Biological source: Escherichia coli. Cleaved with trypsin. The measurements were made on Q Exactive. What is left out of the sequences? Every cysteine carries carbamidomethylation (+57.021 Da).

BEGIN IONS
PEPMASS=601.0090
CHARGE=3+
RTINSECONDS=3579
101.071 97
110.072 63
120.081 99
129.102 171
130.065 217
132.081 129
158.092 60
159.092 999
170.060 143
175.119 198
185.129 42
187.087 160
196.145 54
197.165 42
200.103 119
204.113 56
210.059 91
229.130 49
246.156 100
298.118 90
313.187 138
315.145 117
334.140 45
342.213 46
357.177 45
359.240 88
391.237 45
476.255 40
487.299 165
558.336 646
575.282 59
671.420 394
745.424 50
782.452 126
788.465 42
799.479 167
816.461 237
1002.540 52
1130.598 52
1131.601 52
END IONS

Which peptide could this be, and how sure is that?
1. KIFADLGAWQIAQLAR (confidence 99%)

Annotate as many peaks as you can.
159.092 is imm(W), 558.336 is y5, 671.420 is y6, 816.461 is b8, 175.119 is y1, 799.479 is y7, 487.299 is y4, 313.187 is internal-QIA, 782.452 is y7-NH3, 200.103 is internal-AQ, 315.145 is internal-WQ, 246.156 is y2, 120.081 is imm(F), 101.071 is imm(Q), 359.240 is y3, 158.092 is y1-NH3, 1131.601 is b10 M+1, 1130.598 is b10, 1002.540 is b9, 745.424 is b7, 229.130 is y2-NH3, 342.213 is y3-NH3, 357.177 is internal-ADLG, 334.140 is internal-FAD, 788.465 is a8, 185.129 is internal-IA

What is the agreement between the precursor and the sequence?
With a calculated m/z of 601.0088, the error comes to +0.3 ppm.

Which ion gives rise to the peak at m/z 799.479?
Identity of m/z 799.479: y7 - the last 7 residues (QIAQLAR), charge 1+.

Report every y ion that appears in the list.
y1, y2, y3, y4, y5, y6 and y7.